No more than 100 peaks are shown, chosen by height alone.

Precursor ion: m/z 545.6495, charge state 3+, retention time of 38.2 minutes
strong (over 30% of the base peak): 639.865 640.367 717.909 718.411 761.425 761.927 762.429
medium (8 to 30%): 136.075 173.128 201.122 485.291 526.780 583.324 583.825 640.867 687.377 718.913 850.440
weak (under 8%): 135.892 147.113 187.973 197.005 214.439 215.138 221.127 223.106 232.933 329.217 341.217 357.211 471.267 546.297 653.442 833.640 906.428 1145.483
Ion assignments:
y4: 485.291
y9^2+: 526.780
y10^2+: 583.324
y11^2+: 639.865
y13^2+: 717.909
y14^2+: 761.425
b2: 201.122
b4: 357.211
a2: 173.128
a4: 329.217
internal LIN: 341.217
y10^2+ isotope: 583.825
y11^2+ isotope: 640.367
y11^2+ 2nd isotope: 640.867
y13^2+ isotope: 718.411
y13^2+ 2nd isotope: 718.913
y14^2+ isotope: 761.927
y14^2+ 2nd isotope: 762.429
Suggested sequence: ISGVLINLQPDRGPR
Confidence: 90%
Close rivals: n/a
PTMs: none; Calculated monoisotopic mass: 1633.9264 Da; Precursor error: +0.2 ppm; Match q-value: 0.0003; Species: Mycolicibacterium smegmatis; Order taken from the database: G3-V4, N7-D11, R12-R15

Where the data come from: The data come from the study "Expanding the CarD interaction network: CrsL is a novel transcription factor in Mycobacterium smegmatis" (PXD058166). Biological source: Mycolicibacterium smegmatis. The sample: material: cells; genotype: ApeB-FLAG; treatment: anhydrotetracycline induction; dose: 10 ng/mL anhydrotetracycline; time: exponential phase (6 h); medium: Middlebrook 7H9 with 0.2% glycerol and 0.05% Tween 80; extract: anti-FLAG immunoprecipitation eluate. Digest: trypsin. Mass spectrometer Orbitrap Fusion Lumos, fragmentation HCD.